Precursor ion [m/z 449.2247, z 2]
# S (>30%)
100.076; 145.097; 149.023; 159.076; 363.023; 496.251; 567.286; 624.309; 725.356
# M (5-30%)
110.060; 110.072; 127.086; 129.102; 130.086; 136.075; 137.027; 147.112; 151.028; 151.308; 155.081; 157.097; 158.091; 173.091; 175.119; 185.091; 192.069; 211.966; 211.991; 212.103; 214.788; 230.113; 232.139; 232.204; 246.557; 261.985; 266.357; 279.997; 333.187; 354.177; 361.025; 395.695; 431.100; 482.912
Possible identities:
- ATTGAYTGR | 99%
Chemical formula: C37H60N12O14
Precursor error: -0.4 ppm
Explained intensity: 61%
Bonds covered: 7 of 8
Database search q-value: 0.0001
Order taken from the database: A1-T2
Fragment annotation: imm. Y at 136.075 | a2 at 145.097 | b2-H2O at 155.081 | y1-NH3 at 158.091 | internal TG at 159.076 | b2 at 173.091 | y1 at 175.119 | internal TGA-H2O at 212.103 | internal TGA at 230.113 | y2 at 232.139 | y3 at 333.187 | y7-H2O++ at 354.177 | y4 at 496.251 | y5 at 567.286 | y6 at 624.309 | y7 at 725.356

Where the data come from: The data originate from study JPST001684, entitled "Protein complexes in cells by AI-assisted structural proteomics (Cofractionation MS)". Species of origin: Bacillus subtilis subsp. subtilis str. 168. Cleaved with trypsin. Spectra from Q Exactive.